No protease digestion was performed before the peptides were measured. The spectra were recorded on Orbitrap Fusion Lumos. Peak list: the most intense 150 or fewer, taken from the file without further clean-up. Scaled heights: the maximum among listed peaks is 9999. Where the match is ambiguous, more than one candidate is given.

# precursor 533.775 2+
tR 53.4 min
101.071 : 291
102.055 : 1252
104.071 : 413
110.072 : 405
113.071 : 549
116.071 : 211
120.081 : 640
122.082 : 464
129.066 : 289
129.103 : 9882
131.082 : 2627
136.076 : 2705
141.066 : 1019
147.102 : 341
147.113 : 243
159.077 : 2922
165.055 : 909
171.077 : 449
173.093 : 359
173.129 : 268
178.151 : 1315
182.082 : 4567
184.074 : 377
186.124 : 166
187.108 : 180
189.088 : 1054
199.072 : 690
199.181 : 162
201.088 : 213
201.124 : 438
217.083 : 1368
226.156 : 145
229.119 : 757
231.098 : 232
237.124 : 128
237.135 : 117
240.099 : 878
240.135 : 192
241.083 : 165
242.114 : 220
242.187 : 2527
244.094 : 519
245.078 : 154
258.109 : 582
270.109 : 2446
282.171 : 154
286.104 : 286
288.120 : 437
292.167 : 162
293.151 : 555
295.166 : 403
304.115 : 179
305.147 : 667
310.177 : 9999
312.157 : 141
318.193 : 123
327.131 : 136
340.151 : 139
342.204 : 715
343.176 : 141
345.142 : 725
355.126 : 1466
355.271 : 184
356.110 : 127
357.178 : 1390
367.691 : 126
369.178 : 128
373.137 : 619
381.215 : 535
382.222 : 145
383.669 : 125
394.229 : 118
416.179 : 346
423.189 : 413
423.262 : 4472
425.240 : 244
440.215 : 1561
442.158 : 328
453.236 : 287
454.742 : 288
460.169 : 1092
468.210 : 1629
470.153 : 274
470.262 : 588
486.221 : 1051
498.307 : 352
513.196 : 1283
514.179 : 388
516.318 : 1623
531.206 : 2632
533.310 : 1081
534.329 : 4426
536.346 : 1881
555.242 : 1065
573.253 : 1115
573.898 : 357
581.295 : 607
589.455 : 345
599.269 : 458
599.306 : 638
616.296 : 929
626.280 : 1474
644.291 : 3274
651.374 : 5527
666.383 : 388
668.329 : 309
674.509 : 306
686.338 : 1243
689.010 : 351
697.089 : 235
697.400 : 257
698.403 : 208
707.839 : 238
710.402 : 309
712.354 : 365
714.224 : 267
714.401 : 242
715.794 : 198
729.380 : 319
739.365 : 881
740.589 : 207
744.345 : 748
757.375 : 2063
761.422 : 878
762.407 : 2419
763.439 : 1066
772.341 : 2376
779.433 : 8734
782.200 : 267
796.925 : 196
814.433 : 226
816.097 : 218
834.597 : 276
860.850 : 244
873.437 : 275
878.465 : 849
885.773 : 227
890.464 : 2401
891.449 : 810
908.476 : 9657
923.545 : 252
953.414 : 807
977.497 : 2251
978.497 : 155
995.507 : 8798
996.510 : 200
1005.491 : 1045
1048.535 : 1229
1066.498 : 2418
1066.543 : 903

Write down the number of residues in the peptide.
Length: 9 residues.

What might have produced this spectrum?
ASEQDILKY
Match probability: 0.99
Not ruled out: -

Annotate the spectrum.
mz,ion
101.071,immonium Q
102.055,immonium E
131.082,a2
136.076,immonium Y
141.066,b2-H2O
159.077,b2
182.082,y1
189.088,SE-CO internal
199.072,SE-H2O internal
201.124,DI-CO internal
217.083,SE internal
229.119,DI internal
240.099,EQ-H2O internal
242.187,LK internal
244.094,QD internal
258.109,EQ internal
270.109,b3-H2O
288.120,b3
292.167,y2-H2O
293.151,y2-NH3
310.177,y2
327.131,SEQ-H2O internal
342.204,DIL internal
345.142,SEQ internal
355.126,EQD-H2O internal
355.271,ILK internal
357.178,QDI internal
373.137,EQD internal
381.215,y6-H2O²⁺
416.179,b4
423.262,y3
454.742,y7²⁺
460.169,SEQD internal
470.262,QDIL internal
486.221,EQDI internal
513.196,b5-H2O
514.179,b5-NH3
531.206,b5
536.346,y4
616.296,a6
626.280,b6-H2O
644.291,b6
651.374,y5
729.380,a7
739.365,b7-H2O
757.375,b7
761.422,y6-H2O
762.407,y6-NH3
779.433,y6
890.464,y7-H2O
891.449,y7-NH3
908.476,y7
977.497,y8-H2O
978.497,y8-H2O isotope
995.507,y8
996.510,y8 isotope
1066.543,prec

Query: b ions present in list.
b2, b3, b4, b5, b6 and b7.